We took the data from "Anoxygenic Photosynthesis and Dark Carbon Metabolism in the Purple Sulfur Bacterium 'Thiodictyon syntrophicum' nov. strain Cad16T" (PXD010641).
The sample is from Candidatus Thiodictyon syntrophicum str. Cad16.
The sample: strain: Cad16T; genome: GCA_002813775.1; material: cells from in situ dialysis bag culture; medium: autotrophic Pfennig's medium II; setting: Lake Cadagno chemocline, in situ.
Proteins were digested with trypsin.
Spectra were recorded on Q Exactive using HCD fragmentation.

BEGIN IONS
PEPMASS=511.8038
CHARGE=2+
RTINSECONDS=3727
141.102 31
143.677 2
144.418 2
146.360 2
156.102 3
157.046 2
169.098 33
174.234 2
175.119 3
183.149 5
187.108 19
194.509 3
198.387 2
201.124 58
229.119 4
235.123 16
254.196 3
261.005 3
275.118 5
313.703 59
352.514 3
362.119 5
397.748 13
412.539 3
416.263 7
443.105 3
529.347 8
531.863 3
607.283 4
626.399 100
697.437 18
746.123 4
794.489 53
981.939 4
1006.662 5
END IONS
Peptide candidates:
1. DIPAPLLQR 99%
Error: +1.0 ppm; Backbone bonds with an ion: 6 of 8; Species: Candidatus Thiodictyon
Fragment annotation: [(141.102, "int. PA-CO"), (169.098, "int. PA"), (175.119, "y1"), (201.124, "a2"), (229.119, "b2"), (313.703, "y5++"), (397.748, "y7++"), (416.263, "y3"), (529.347, "y4"), (626.399, "y5"), (697.437, "y6"), (794.489, "y7")]